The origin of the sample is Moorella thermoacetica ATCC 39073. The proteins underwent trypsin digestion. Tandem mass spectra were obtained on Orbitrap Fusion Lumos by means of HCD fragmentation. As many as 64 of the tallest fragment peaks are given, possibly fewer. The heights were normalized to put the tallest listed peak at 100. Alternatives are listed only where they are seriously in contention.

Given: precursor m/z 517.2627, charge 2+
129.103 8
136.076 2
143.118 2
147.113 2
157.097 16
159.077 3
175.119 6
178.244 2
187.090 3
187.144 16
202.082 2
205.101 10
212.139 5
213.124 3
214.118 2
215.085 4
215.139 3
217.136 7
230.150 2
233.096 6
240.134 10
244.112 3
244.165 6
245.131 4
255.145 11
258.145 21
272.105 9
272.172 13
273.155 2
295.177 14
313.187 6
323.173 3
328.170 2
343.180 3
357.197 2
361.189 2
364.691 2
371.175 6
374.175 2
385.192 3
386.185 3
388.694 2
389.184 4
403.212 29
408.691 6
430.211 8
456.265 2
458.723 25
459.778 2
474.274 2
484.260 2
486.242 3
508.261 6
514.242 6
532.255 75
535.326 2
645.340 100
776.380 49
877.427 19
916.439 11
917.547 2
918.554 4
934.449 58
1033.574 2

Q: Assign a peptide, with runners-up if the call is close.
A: VGTMIEMPR [almost certain, 99%]

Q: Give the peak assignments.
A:
a2	129.103
b2	157.097
int(GT)	159.077
y1	175.119
int(TM-28)	205.101
int(TM-18)	215.085
int(MI-28)	217.136
a3	230.150
int(TM)	233.096
b3-18	240.134
int(MI)	245.131
y2-17	255.145
b3	258.145
y2	272.172
y5(2+)	323.173
a4	361.189
b4-18	371.175
int(MIE)	374.175
y3-17	386.185
y6(2+)	388.694
b4	389.184
y3	403.212
y7-18(2+)	430.211
y8-18(2+)	458.723
b5-18	484.260
prec-18(2+)	508.261
y4-18	514.242
y4	532.255
y5	645.340
y6	776.380
y7	877.427
y8-18	916.439
y8	934.449